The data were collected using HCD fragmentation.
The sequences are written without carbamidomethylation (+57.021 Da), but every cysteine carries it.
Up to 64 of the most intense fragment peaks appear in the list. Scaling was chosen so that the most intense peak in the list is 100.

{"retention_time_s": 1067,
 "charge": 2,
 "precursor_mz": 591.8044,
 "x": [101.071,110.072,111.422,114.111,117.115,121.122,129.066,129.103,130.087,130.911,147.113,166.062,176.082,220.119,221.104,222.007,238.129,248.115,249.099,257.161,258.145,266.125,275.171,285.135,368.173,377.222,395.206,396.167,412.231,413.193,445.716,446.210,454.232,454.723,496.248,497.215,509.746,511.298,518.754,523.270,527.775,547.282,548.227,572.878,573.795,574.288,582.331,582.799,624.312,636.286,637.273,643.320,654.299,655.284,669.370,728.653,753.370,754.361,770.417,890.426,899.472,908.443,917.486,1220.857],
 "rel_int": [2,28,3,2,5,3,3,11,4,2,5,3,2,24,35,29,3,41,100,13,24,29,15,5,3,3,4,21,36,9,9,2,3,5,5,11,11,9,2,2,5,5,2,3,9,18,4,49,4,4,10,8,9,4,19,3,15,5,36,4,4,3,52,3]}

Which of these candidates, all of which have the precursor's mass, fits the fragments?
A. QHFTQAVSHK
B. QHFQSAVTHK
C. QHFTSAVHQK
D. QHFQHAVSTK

Candidate C. Matches (b and y ions) = 8 for A, 7 for B, 14 for C and 7 for D.

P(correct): 99%
Marked peaks: a1 at 101.071 | immonium H at 110.072 | y1-H2O at 129.103 | y1-NH3 at 130.087 | y1 at 147.113 | a2 at 238.129 | b2-H2O at 248.115 | b2-NH3 at 249.099 | y2-H2O at 257.161 | y2-NH3 at 258.145 | b2 at 266.125 | y2 at 275.171 | internal HF at 285.135 | y3-NH3 at 395.206 | b3-NH3 at 396.167 | y3 at 412.231 | b3 at 413.193 | b8-H2O++ at 445.716 | b8-NH3++ at 446.210 | b8++ at 454.723 | b4-NH3 at 497.215 | b9-H2O++ at 509.746 | y4 at 511.298 | b9++ at 518.754 | y9++ at 527.775 | y5 at 582.331 | p-H2O++ at 582.799 | b6-H2O at 654.299 | b6-NH3 at 655.284 | y6 at 669.370 | b7-H2O at 753.370 | b7-NH3 at 754.361 | y7 at 770.417 | b8-H2O at 890.426 | y8-H2O at 899.472 | b8 at 908.443 | y8 at 917.486